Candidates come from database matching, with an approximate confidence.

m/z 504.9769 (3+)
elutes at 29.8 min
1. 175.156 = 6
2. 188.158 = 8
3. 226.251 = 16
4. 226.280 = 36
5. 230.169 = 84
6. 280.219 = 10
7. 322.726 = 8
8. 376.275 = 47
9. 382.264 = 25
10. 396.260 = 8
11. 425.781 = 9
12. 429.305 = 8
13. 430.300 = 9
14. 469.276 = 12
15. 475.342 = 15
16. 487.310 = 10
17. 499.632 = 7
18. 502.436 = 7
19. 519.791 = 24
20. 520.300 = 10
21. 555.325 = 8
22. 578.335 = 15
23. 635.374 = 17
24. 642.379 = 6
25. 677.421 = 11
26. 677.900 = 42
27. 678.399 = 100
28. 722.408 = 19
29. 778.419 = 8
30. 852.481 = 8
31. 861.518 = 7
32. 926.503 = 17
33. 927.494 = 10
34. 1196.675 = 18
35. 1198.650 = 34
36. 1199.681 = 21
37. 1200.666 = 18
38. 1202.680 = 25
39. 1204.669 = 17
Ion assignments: 376.28 (y1) | 475.34 (y2) | 635.37 (y3) | 722.41 (y4) | 926.50 (y6) | 322.73 (b2²⁺) | 396.26 (b3²⁺) | 519.79 (b5²⁺) | 861.52 (b4-NH3) | 230.17 (cleaved tag)
Putative IDs:
* (tmt)-K(tmt)GFSC(cam)VK(tmt) (0.99)
Mods: a TMT 6/10/11-plex tag on the N-terminus, a TMT 6/10/11-plex tag on K1, carbamidomethylation on C5 and a TMT 6/10/11-plex tag on K7
Monoisotopic mass: 1511.9103 Da
Mass error: -0.9 ppm
Backbone bonds with an ion: 6 of 6
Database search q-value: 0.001
Source protein: Proteasome maturation protein (POMP, Q9Y244)
Taxon: Homo sapiens

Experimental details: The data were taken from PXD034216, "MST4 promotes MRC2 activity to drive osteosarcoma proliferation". The biological source of the sample is Homo sapiens. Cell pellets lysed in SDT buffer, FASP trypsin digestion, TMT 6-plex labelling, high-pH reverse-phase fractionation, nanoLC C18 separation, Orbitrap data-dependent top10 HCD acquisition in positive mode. Recorded for this sample: strain: SaOS-2; material: osteosarcoma cells; tmt mix: MST4 overexpression and empty vector control, three replicates each. The digest was prepared with trypsin. Instrument and fragmentation method: Orbitrap Fusion, HCD.